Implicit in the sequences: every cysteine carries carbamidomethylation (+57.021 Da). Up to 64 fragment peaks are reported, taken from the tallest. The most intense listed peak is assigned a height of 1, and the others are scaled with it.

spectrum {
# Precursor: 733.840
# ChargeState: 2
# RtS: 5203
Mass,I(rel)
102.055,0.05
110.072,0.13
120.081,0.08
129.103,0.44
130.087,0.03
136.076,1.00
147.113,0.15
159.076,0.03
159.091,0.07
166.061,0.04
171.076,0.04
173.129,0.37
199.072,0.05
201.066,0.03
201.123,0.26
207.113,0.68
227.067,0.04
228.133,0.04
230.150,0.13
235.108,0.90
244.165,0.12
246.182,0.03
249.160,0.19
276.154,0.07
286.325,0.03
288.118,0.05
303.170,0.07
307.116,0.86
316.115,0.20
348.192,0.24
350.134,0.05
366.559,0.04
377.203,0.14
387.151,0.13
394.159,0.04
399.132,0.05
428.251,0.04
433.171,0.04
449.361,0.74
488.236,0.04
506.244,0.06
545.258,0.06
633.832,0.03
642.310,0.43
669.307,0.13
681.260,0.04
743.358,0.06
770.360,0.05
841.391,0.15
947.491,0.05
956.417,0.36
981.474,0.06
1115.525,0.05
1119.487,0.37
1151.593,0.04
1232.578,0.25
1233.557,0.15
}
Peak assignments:
| m/z | ion |
|---|---|
| 276.154 | y2 |
| 377.203 | y3 |
| 506.244 | y4 |
| 669.307 | y5 |
| 770.360 | y6 |
| 841.391 | y7 |
| 956.417 | y8 |
| 1119.487 | y9 |
| 1232.578 | y10 |
| 235.108 | b2 |
| 348.192 | b3 |
| 488.236 | y4-H2O |
| 207.113 | a2 |
| 230.150 | internal-TK |
| 288.118 | internal-DAT |
| 350.134 | internal-YDA |
| 394.159 | internal-TYE |
| 102.055 | imm. E |
| 136.076 | imm. Y |
Hits:
1. YALYDATYETKE | 0.99
Formula: C67H95N13O24
Backbone bonds with an ion: 9 of 11
Order taken from the database: Y1-A2, K11-E12

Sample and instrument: organism=Homo sapiens. Sample details: strain: MCF7; material: cell line. Fragmentation used: HCD.